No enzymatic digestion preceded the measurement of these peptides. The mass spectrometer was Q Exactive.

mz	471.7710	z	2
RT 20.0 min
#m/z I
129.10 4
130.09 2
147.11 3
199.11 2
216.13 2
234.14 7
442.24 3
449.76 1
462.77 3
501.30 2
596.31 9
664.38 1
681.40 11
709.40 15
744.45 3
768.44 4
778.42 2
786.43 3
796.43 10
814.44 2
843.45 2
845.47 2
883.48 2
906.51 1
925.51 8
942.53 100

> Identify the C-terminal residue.
K, that is, lysine.

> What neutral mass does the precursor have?
The calculation (m/z − 1.00728) × 2 returns 941.527 Da.

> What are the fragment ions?
147.11	y1
234.14	y2
501.30	y5
786.43	y8
442.24	b4
596.31	b6
709.40	b7
796.43	b8
129.10	y1-H2O
130.09	y1-NH3
216.13	y2-H2O
778.42	b8-H2O
681.40	a7
768.44	a8
462.77	precursor-H2O++
942.53	precursor

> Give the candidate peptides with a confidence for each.
RPSTPGLSK, 0.99

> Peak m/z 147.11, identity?
The signal at m/z 147.11 is annotated y1: the last residue (K), charge 1+.

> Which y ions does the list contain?
y1, y2, y5 and y8.

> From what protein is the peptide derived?
Transcription initiation factor TFIID subunit 2 (TAF2, Q6P1X5), residues 1067 to 1075.